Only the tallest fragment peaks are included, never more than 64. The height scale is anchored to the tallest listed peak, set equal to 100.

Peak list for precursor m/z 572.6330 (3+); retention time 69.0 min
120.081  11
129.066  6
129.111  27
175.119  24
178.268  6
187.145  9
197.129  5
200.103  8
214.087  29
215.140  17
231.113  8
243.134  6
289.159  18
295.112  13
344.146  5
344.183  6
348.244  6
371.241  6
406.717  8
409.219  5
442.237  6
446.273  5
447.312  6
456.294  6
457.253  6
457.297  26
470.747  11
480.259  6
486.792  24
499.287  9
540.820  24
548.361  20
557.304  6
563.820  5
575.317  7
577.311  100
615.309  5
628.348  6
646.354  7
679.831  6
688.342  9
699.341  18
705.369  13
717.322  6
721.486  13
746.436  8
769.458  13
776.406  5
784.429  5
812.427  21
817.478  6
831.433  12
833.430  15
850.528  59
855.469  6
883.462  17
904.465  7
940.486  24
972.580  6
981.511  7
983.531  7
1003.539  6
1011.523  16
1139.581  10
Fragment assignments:
- 175.119: y1 +R
- 409.219: y3 +SF
- 480.259: y4 +A
- 577.311: y5 +P
- 289.159: y5^2
- 705.369: y6 +Q
- 776.406: y7 +A
- 833.430: y8 +G
- 904.465: y9 +A
- 699.341: b7
- 812.427: b8 +L
- 406.717: b8^2
- 883.462: b9 +A
- 442.237: b9^2
- 940.486: b10 +G
- 470.747: b10^2
- 1011.523: b11 +A
- 1139.581: b12 +Q
- 688.342: y6-17
- 344.183: y6-18^2
- 784.429: a8
- 855.469: a9
- 983.531: a11
- 129.066: internal-AG
- 200.103: internal-AQ
- 120.081: imm F
Potential peptides: {"ASERPSALAGAQPASFR": "99%"}
Mods: none
Chemical formula: C73H118N24O24
Precursor mass error: +1.2 ppm
Source protein: Hypothetical conserved protein (RHE_CH02327, Q2K7S9)
Organism: Rhizobium etli
Order not shown by the fragments: A1-A7, S15-F16

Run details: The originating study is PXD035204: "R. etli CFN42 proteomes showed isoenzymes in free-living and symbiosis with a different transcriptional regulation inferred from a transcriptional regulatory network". The analysed material came from Rhizobium etli CFN 42. Sample details: strain: CFN42; material: free-living cells; setting: free-living culture; time: 6 h growth; medium: minimal medium with ammonium chloride and succinate. Proteins were cut into peptides with trypsin. Setup: LTQ, HCD.